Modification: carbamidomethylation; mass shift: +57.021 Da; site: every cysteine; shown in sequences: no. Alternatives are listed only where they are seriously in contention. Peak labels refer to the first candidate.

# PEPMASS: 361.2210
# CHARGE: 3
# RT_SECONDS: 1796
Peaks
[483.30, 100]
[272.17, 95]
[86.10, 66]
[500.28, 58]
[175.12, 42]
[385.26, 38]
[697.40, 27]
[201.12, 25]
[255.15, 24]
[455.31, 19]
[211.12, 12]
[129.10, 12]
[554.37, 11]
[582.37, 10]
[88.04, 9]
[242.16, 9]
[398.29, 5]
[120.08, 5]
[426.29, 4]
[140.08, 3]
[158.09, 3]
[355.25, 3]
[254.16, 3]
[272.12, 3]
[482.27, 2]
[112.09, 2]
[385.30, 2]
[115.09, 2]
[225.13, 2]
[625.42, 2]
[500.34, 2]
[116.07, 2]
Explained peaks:
175.12,y1
272.17,y2
385.26,y3
697.40,b5
158.09,y1-NH3
254.16,y2-H2O
255.15,y2-NH3
426.29,int(RRL)
86.10,imm L/I
112.09,imm R-NH3
Putative peptide: MRPRRLPR
Certainty: 45%

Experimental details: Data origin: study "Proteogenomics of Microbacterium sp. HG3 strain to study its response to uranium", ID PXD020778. The sample derives from Microbacterium sp. Protein cleavage by trypsin. Source instrument: Q Exactive HF.